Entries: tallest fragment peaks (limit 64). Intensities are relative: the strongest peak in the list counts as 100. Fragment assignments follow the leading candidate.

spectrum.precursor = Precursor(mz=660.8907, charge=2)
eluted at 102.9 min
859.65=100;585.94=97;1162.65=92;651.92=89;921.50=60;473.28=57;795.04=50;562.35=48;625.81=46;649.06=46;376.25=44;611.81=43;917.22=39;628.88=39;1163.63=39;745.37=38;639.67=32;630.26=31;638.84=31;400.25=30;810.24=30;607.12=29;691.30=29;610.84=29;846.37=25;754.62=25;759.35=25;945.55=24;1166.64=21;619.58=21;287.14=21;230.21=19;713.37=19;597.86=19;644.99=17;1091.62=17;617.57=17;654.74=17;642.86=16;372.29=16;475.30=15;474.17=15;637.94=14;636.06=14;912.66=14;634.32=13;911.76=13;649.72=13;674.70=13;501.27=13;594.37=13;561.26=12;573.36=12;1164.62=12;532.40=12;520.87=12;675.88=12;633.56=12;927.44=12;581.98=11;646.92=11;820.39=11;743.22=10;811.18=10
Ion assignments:
y1 +K[+229.1629]	376.25
y2 +V	475.30
y3 +S	562.35
y4 +E	691.30
y5 +E	820.39
y6 +T	921.50
b1 +[+229.1629]-G	287.14
b2 +I	400.25
b3 +T	501.27
b4 +E	630.26
b5 +E	759.35
b6 +S	846.37
b7 +V	945.55
b7-H2O	927.44
a2	372.29
a3	473.28
precursor-H2O^2	651.92
Peptide matches:
1. [+229.1629]-GITEESVK[+229.1629] (confidence 99%)
Elemental formula: C52[13C]8H103N11[15N]2O19; Precursor mass error: -2.6 ppm

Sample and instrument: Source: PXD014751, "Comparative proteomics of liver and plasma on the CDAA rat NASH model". The sample was obtained from Rattus norvegicus. The sample: strain: Han Wistar (RjHan:WI); time: 12 weeks on diet; diet: CDAA and CSAA animals mixed in one TMT plex. Peptides were generated by digestion with trypsin. Fragmentation was carried out by CID, with Orbitrap Fusion Lumos as the instrument. Fragment masses are of low resolution, good to about 0.5 m/z.